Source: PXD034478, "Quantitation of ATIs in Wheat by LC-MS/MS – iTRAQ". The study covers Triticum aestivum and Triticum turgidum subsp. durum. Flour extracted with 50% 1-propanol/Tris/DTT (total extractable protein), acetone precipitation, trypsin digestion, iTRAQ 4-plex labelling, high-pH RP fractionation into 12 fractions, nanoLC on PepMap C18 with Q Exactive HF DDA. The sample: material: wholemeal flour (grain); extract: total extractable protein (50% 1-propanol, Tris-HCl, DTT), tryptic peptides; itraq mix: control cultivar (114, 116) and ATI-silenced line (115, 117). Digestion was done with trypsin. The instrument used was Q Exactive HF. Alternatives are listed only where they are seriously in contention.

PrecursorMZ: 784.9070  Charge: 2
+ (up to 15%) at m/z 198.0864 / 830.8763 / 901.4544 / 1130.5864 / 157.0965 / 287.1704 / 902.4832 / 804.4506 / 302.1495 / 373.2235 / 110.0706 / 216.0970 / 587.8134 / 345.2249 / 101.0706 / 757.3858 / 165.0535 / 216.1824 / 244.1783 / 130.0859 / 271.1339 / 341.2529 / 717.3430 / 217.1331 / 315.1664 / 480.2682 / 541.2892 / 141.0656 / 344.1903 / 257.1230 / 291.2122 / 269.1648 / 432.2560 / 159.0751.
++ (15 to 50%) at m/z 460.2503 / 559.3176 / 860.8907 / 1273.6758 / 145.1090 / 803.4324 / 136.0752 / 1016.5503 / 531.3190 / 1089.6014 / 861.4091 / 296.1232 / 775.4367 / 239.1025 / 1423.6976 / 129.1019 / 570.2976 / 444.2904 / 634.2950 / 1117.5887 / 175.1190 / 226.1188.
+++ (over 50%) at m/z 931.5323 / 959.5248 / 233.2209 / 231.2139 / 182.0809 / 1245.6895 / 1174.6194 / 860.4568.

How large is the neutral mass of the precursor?
1567.799 Da = 2 × (m/z − 1.00728).

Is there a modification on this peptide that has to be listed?
No modifications to list.

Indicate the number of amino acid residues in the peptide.
The peptide has 16 residues.

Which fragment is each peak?
  182.0809 y1
  239.1025 y2
  296.1232 y3
  460.2503 b4
  559.3176 b5
  803.4324 b7
  860.4568 b8
  959.5248 b9
  480.2682 b9(2+)
  1016.5503 b10
  1117.5887 b11
  1174.6194 b12
  587.8134 b12(2+)
  1273.6758 b13
  432.2560 a4
  931.5323 a9
  1089.6014 a11
  1245.6895 a13
  198.0864 GTG-18 internal
  216.0970 GTG internal
  302.1495 PFG internal
  315.1664 GVGT internal
  136.0752 immonium Y

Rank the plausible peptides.
TTTRVPFGVGTGVGGY 99%